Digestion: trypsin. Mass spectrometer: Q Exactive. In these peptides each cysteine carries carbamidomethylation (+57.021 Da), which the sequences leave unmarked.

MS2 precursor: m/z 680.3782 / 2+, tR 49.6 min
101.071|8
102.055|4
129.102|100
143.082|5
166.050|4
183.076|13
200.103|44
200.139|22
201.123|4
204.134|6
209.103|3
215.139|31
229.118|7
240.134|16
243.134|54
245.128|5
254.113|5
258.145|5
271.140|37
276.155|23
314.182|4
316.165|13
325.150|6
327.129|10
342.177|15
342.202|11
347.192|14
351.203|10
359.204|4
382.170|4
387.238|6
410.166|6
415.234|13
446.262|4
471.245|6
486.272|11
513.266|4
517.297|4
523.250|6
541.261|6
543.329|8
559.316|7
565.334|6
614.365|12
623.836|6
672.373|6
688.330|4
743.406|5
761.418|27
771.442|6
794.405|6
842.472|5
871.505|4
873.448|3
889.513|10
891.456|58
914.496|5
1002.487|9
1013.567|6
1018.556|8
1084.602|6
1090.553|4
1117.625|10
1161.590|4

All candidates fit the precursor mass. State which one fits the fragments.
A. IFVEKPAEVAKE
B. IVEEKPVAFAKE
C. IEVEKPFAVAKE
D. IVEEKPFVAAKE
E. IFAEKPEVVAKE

IEVEKPFAVAKE (C).

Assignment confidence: 99%
Labelled peaks: y2 276.155, y3 347.192, y4 446.262, y5 517.297, y7 761.418, y8 889.513, y9 1018.556, y10 1117.625, y10²⁺ 559.316, y11²⁺ 623.836, b2 243.134, b3 342.202, b4 471.245, b8 914.496, b9 1013.567, b10 1084.602, y2-H2O 258.145, y7-H2O 743.406, y8-H2O 871.505, a2 215.139, internal PFA 316.165, internal PFAV 415.234, internal PFAVA 486.272, internal PFAVAK 614.365, immonium E 102.055